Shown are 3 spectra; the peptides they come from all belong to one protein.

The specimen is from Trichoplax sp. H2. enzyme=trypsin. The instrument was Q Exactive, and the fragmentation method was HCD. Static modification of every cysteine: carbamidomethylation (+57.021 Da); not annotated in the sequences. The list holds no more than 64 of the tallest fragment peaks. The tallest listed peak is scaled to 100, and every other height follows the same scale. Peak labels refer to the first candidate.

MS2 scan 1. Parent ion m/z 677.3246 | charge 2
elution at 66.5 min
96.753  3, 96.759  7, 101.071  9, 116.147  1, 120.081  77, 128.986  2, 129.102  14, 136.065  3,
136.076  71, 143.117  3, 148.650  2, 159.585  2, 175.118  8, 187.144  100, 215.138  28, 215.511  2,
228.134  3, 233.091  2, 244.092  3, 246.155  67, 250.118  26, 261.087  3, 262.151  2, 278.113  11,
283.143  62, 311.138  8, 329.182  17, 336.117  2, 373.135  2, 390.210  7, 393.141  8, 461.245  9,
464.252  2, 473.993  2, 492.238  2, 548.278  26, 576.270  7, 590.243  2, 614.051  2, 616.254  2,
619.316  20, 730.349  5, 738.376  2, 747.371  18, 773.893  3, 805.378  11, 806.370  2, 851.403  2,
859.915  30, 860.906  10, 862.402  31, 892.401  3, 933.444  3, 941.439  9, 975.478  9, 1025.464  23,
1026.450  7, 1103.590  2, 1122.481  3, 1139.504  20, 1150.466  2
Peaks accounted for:
  175.12 y1
  390.21 y3
  461.25 y4
  548.28 y5
  619.32 y6
  747.37 y7
  862.40 y8
  1025.46 y9
  1139.50 y10
  215.14 b2
  329.18 b3
  492.24 b4
  806.37 b7
  730.35 y7-NH3
  1122.48 y10-NH3
  590.24 b5-NH3
  187.14 a2
  464.25 a4
  228.13 int(LN)
  244.09 int(DQ)
  250.12 int(NY-CO)
  278.11 int(NY)
  393.14 int(NYD)
  101.07 imm. Q
  136.08 imm. Y
Likeliest peptide: TLNYDQASANTR [99%]

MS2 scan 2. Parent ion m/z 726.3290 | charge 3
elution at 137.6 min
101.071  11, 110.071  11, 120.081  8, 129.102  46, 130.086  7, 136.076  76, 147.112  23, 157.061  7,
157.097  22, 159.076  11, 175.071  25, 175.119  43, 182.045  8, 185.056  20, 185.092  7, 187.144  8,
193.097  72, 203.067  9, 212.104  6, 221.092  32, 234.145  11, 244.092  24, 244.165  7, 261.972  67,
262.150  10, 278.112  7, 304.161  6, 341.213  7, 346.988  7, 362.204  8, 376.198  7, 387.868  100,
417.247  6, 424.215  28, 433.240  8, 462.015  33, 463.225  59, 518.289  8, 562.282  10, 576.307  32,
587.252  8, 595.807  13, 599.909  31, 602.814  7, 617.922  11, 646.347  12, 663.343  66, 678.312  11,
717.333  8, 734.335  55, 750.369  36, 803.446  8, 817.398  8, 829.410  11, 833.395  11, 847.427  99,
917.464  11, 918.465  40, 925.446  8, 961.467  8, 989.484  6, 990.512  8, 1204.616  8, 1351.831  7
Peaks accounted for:
  175.12 y1
  262.15 y2
  376.20 y3
  463.23 y4
  576.31 y5
  663.34 y6
  750.37 y7
  847.43 y8
  424.22 y8^2
  961.47 y9
  221.09 b2
  829.41 y8-H2O
  193.10 a2
  157.06 int(SS-H2O)
  157.10 int(PS-CO)
  175.07 int(SS)
  185.09 int(PS)
  212.10 int(NP)
  278.11 int(YN)
  101.07 imm. Q
  136.08 imm. Y
Likeliest peptide: GYSSSQTLDYNNPSSISNSR [99%]

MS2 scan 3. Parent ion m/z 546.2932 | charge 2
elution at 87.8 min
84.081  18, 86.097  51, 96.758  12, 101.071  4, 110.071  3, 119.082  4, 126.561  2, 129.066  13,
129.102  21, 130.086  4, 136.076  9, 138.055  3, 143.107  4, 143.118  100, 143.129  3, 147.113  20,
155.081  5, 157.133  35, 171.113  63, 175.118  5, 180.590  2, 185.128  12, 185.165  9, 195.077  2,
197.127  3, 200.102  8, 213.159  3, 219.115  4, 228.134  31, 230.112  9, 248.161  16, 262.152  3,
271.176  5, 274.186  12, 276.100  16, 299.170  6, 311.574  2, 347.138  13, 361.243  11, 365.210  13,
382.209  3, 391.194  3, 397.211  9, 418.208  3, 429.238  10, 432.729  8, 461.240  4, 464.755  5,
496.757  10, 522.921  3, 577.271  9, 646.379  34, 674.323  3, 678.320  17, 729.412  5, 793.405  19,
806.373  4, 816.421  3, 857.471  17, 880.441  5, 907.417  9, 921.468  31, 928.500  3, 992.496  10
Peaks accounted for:
  147.11 y1
  248.16 y2
  361.24 y3
  646.38 y6
  793.41 y7
  397.21 y7^2
  432.73 y8^2
  921.47 y9
  461.24 y9^2
  992.50 y10
  496.76 y10^2
  171.11 b2
  228.13 b3
  299.17 b4
  129.10 y1-H2O
  130.09 y1-NH3
  729.41 y7-CH4SO
  365.21 y7-CH4SO^2
  857.47 y9-CH4SO
  429.24 y9-CH4SO^2
  464.76 y10-CH4SO^2
  382.21 b5-CH4SO
  143.12 a2
  271.18 a4
  101.07 int(AG-CO)
  129.07 int(AG)
  200.10 int(AGA)
  276.10 int(GAM(ox))
  347.14 int(AGAM(ox))
  84.08 imm. K-NH3
  86.10 imm. L/I
Likeliest peptide: VAGAM(ox)VGELTK [99%]

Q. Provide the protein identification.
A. Lipase domain-containing protein (TRIADDRAFT_57870, B3S1S7, Trichoplax adhaerens).

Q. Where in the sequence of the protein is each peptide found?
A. GYSSSQTLDYNNPSSISNSR (39-58), TLNYDQASANTR (107-118), VAGAMVGELTK (119-129).

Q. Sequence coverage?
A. Coverage by residue: 43 of 352 (12%).